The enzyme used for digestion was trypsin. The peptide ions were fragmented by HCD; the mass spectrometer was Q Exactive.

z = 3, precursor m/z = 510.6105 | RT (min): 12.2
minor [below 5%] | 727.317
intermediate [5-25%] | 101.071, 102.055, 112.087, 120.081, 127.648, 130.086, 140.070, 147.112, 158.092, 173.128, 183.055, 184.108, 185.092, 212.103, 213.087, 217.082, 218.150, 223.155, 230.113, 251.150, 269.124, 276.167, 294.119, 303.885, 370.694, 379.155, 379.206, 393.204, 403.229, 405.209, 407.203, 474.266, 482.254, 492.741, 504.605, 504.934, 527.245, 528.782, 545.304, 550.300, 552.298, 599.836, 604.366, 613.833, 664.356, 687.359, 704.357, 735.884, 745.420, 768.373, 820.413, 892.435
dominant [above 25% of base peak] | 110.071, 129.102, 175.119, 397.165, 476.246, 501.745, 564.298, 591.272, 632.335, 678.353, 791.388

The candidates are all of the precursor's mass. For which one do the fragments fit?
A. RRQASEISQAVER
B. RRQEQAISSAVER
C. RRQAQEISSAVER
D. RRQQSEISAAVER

Result: D, RRQQSEISAAVER.

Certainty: 0.99
Fragment ions: {"101.071": "imm(Q)", "102.055": "imm(E)", "112.087": "imm(R-17)", "158.092": "y1-17", "175.119": "y1", "212.103": "int SAA-18", "230.113": "int SAA", "393.204": "b6^2", "403.229": "y3", "474.266": "y4", "504.605": "precursor-18^3", "504.934": "precursor-17^3", "528.782": "b9^2", "545.304": "y5", "552.298": "b4-17", "564.298": "b10^2", "613.833": "b11^2", "632.335": "y6", "678.353": "b12^2", "687.359": "y12^2", "745.420": "y7", "768.373": "b6-17"}